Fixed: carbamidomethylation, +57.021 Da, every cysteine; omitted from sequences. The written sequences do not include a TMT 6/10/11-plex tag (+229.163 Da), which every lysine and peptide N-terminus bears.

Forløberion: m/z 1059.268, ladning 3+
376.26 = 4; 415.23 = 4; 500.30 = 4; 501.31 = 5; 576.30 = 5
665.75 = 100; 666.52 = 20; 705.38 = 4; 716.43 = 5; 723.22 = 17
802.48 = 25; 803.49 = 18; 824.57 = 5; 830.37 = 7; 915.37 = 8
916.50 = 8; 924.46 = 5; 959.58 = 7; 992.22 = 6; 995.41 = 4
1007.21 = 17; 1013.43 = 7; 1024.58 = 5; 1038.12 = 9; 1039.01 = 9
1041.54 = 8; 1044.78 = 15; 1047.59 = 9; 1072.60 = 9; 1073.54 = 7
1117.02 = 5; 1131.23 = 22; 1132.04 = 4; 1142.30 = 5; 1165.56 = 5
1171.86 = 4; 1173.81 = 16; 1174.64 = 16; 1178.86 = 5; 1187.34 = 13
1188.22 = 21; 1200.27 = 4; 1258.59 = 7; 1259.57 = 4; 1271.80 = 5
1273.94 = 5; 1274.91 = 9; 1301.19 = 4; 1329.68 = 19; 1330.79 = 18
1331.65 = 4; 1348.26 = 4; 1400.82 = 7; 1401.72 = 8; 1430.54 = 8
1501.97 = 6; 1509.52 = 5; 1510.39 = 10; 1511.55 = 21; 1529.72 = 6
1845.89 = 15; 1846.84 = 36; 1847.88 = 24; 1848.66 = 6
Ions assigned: 376.26 [y1 +K] | 576.30 [y3 +VT] | 705.38 [y4 +E] | 802.48 [y5 +P] | 915.37 [y6 +L] | 1329.68 [y8 +GK] | 723.22 [y9^2+ +D] | 1845.89 [y13] | 1173.81 [y17^2+] | 1273.94 [y19^2+ +SI] | 501.31 [b3 +SAL] | 716.43 [b5 +QS] | 1401.72 [b11] | 1529.72 [b12 +Q] | 1846.84 [b15 +TTD] | 1131.23 [b17^2+ +GK] | 1187.34 [b18^2+ +L] | 1400.82 [b22^2+] | 1511.55 [b12-H2O] | 665.75 [b10^2+ or y8^2+] | 1330.79 [y8 iso1] | 1847.88 [b15 iso1]
Top hit: SALQSIN[Deamidated]EWAAQTTDGKLPEVTK
Posterior probability: 0.25
Competing matches: SALQSINEWAAQ[Deamidated]TTDGKLPEVTK, probability 0.10; SALQSINEWAAQTTDGKLPEVTK via the M+1 peak, probability 0.10; SALQ[Deamidated]SINEWAAQTTDGKLPEVTK, probability 0.05; anything else, probability 0.50

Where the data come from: The sample derives from Homo sapiens. Recorded for this sample: material: formalin-fixed paraffin-embedded tumour tissue; clinical group: soft tissue sarcoma; mixed: 10 sarcoma patient samples plus pooled reference; fraction: high-pH fraction 05. The digest was prepared with trypsin. The instrument was Orbitrap Fusion Lumos, and the fragmentation method was CID. Fragment masses are of low resolution, good to about 0.5 m/z.